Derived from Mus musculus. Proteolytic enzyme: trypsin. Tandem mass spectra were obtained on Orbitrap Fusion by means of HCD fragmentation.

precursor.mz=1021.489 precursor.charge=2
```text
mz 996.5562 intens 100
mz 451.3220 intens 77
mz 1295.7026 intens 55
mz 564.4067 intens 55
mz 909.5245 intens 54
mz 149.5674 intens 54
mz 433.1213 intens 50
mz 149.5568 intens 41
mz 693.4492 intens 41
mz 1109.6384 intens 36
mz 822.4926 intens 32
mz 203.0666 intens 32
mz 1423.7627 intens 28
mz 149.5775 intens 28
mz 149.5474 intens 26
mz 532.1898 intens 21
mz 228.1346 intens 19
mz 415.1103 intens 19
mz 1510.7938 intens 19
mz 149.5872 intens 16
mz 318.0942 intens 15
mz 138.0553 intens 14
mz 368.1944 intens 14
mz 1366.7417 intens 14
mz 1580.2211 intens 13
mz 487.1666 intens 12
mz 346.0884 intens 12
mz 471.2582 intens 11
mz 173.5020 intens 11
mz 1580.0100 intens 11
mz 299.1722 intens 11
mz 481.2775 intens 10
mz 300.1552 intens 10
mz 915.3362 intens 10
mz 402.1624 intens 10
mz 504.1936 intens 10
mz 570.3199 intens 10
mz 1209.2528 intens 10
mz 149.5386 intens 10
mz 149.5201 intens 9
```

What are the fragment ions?
451.3220 y1 | 564.4067 y2 | 693.4492 y3 | 822.4926 y4 | 909.5245 y5 | 996.5562 y6 | 1109.6384 y7 | 1295.7026 y9 | 1366.7417 y10 | 1423.7627 y11 | 1510.7938 y12 | 203.0666 b2 | 318.0942 b3 | 433.1213 b4 | 532.1898 b5 | 415.1103 b4-H2O | 915.3362 b10-H2O | 504.1936 a5 | 300.1552 int(GEL) | 346.0884 int(DDD)

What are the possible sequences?
SDDDVSGAGELSSEELK[TMTpro] - 99%

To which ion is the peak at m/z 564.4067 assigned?
m/z 564.4067 corresponds to y2, i.e. the last 2 residues (LK), charge 1+.